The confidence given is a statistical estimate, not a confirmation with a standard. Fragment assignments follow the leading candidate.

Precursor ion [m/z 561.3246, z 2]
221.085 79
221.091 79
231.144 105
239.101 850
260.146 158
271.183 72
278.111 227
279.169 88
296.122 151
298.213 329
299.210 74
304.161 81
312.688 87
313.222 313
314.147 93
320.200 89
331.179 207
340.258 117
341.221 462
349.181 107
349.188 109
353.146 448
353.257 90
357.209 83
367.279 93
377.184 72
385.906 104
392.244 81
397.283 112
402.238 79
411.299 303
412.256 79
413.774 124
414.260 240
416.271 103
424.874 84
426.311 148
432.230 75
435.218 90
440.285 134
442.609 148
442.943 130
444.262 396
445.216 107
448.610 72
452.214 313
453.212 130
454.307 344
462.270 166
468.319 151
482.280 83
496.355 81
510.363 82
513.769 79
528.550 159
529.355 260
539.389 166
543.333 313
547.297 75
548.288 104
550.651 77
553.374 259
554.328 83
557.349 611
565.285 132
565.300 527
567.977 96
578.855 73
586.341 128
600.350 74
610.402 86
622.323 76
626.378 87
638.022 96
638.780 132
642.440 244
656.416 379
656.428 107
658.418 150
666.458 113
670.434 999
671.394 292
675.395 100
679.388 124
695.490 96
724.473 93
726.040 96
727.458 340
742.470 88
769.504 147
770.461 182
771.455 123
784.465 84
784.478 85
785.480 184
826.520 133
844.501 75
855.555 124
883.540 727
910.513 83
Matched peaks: 239.101 y2 | 296.122 y3 | 353.146 y4 | 452.214 y5 | 565.300 y6 | 260.146 b2 | 331.179 b3 | 444.262 b4 | 557.349 b5 | 670.434 b6 | 769.504 b7 | 826.520 b8 | 883.540 b9 | 221.091 y2-H2O | 278.111 y3-H2O | 314.147 b3-NH3 | 416.271 a4 | 529.355 a5 | 642.440 a6 | 298.213 int ALI | 313.222 int KAL | 340.258 int LIL | 377.184 int VGGY | 411.299 int ALIL
Possible peptides: {"MKALILVGGYG": "high"}
Precursor error: +2.8 ppm
Bonds covered: 8 of 10
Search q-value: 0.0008
Protein match: Mannose-1-phosphate guanylyltransferase catalytic subunit beta (Gmppb, Q8BTZ7)
Residues: 1-11
Residues the ladder does not order: M1-K2, Y10-G11

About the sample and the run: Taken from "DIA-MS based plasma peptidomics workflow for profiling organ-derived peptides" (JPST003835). The sample was sourced from Mus musculus. Experimental condition: material: pancreas; extract: endogenous peptide extract. Enzyme field: none; sample not digested. The mass spectrometer was timsTOF HT.